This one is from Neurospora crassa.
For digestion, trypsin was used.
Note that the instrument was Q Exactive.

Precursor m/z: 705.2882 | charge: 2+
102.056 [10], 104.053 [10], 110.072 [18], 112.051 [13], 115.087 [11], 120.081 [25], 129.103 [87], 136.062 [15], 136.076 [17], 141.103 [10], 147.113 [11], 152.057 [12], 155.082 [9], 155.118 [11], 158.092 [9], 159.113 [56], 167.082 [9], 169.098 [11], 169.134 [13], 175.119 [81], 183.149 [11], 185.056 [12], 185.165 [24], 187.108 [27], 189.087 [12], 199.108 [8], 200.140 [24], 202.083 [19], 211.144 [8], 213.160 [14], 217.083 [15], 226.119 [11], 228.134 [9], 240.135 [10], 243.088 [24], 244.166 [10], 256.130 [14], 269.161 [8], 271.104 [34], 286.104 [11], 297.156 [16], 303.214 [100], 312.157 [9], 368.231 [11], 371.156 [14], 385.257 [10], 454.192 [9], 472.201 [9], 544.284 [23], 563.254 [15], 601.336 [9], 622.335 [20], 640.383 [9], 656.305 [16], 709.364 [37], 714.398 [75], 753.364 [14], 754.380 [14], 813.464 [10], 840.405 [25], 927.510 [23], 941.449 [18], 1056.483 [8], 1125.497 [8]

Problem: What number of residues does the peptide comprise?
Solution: Length: 12 residues.

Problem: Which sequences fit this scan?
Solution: SVS[+79.9663]DTMSGFDKR
Est. probability: 90%

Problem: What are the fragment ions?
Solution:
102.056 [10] [unassigned], 104.053 [10] [imm M], 110.072 [18] [unassigned], 112.051 [13] [unassigned], 115.087 [11] [unassigned], 120.081 [25] [imm F], 129.103 [87] [unassigned], 136.062 [15] [unassigned], 136.076 [17] [unassigned], 141.103 [10] [unassigned], 147.113 [11] [unassigned], 152.057 [12] [unassigned], 155.082 [9] [unassigned], 155.118 [11] [unassigned], 158.092 [9] [y1-NH3], 159.113 [56] [a2], 167.082 [9] [unassigned], 169.098 [11] [b2-H2O], 169.134 [13] [unassigned], 175.119 [81] [y1], 183.149 [11] [unassigned], 185.056 [12] [unassigned], 185.165 [24] [unassigned], 187.108 [27] [b2], 189.087 [12] [DT-CO internal], 199.108 [8] [unassigned], 200.140 [24] [unassigned], 202.083 [19] [unassigned], 211.144 [8] [unassigned], 213.160 [14] [unassigned], 217.083 [15] [DT internal], 226.119 [11] [unassigned], 228.134 [9] [unassigned], 240.135 [10] [unassigned], 243.088 [24] [unassigned], 244.166 [10] [unassigned], 256.130 [14] [b3-H3PO4], 269.161 [8] [unassigned], 271.104 [34] [unassigned], 286.104 [11] [unassigned], 297.156 [16] [unassigned], 303.214 [100] [y2], 312.157 [9] [unassigned], 368.231 [11] [unassigned], 371.156 [14] [b4-H3PO4], 385.257 [10] [unassigned], 454.192 [9] [unassigned], 472.201 [9] [b5-H3PO4], 544.284 [23] [unassigned], 563.254 [15] [y10-H3PO4²⁺], 601.336 [9] [unassigned], 622.335 [20] [y5], 640.383 [9] [unassigned], 656.305 [16] [p-H3PO4²⁺], 709.364 [37] [y6], 714.398 [75] [unassigned], 753.364 [14] [unassigned], 754.380 [14] [unassigned], 813.464 [10] [unassigned], 840.405 [25] [y7], 927.510 [23] [unassigned], 941.449 [18] [y8], 1056.483 [8] [y9], 1125.497 [8] [y10-H3PO4]

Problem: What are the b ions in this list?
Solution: b2.